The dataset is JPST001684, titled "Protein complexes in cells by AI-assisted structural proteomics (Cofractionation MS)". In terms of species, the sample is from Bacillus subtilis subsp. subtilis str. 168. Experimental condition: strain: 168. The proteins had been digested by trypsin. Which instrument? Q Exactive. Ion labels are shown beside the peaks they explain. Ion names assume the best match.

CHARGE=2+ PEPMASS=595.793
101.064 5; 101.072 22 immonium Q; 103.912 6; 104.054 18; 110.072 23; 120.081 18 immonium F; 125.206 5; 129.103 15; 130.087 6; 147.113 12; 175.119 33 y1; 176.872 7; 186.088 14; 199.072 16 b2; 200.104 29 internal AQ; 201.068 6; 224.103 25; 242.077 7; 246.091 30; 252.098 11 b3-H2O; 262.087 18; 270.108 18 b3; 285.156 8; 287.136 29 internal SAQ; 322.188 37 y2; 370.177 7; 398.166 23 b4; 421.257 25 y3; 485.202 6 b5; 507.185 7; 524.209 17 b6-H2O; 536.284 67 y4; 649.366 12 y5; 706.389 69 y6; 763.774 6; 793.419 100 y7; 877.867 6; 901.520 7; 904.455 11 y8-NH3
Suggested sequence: [Gln->pyro-Glu]-QSAQSGIDVFR (confidence 99%)
Modifications: cyclisation to pyroglutamate on the N-terminus; Molecular formula: C51H79N15O18; Share of listed intensity explained: 69%; Cleavages seen: 9 of 10; From protein: Pyruvate carboxylase (pyc, Q9KWU4); Protein's organism: Bacillus subtilis; Neutral mass: 1189.571 Da